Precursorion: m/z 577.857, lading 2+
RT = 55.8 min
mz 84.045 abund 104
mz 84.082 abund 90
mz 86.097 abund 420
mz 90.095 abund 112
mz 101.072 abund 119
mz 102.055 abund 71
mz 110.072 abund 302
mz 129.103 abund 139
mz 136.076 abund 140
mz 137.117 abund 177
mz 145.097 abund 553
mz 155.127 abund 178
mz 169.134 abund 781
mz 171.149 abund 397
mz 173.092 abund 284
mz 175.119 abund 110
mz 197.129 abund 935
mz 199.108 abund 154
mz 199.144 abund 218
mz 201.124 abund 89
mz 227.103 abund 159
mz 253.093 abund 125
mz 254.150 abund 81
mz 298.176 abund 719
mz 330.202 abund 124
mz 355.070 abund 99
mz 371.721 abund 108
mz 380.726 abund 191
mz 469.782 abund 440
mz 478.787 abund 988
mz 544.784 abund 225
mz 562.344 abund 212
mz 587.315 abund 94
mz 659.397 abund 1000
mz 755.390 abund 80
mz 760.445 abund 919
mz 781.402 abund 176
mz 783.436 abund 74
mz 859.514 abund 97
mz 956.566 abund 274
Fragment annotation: y1 (155.127), y5 (562.344), y6 (659.397), y6++ (330.202), y7 (760.445), y7++ (380.726), y8 (859.514), y9 (956.566), y9++ (478.787), b2 (199.144), y1-H2O (137.117), y7-H2O++ (371.721), y9-H2O++ (469.782), a2 (171.149), int. VP-CO (169.134), int. VP (197.129), int. TP (199.108), int. VT (201.124), int. PVT (298.176)
Best candidate: VVPVTPPPNVK[Label:13C(6)15N(2)], 99%
Formula: C48[13C]6H91N11[15N]2O14; Share of listed intensity explained: 69%; Cleavages seen: 6 of 10; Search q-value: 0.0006; Protein: LD47413p (CG6316, Q8SZY9); Organism: Drosophila melanogaster; Measured neutral mass: 1153.699 Da; Order taken from the database: P7-V10

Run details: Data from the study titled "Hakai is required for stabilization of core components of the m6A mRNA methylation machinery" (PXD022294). Material from Drosophila melanogaster was analysed. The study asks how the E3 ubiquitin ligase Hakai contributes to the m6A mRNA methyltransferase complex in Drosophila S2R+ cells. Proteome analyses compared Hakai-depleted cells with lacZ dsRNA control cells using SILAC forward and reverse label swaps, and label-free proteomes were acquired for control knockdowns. Peptides were produced with trypsin as the protease. Instrument: Q Exactive Plus; fragmentation: HCD.